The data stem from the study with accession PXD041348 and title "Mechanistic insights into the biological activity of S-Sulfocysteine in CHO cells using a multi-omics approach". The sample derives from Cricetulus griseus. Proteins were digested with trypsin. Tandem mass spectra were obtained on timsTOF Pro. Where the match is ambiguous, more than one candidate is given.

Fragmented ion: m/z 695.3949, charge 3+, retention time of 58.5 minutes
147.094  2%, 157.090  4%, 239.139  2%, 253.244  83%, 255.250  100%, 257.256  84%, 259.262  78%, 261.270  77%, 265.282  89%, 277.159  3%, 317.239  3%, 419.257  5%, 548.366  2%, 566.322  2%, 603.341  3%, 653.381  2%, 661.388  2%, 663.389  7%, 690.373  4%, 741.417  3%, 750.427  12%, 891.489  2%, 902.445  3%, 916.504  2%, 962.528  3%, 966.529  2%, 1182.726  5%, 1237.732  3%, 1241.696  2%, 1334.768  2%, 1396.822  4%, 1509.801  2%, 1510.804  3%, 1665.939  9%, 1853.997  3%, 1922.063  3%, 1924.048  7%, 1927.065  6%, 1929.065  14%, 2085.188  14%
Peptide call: (tmtpro)-NPSSPDK(tmtpro)PSK(tmtpro)D (high)
Chemical formula: C72[13C]21H153N17[15N]6O29; Intensity explained: 7%; Cleavages seen: 6 of 10; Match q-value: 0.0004; Neutral mass: 2083.163 Da
Explained peaks:
653.381  y(3)
750.427  y(4)
1182.726  y(5)
741.417  y(8)++
1665.939  y(10)
419.257  b(1)
603.341  b(3)
690.373  b(4)
902.445  b(6)
1334.768  b(7)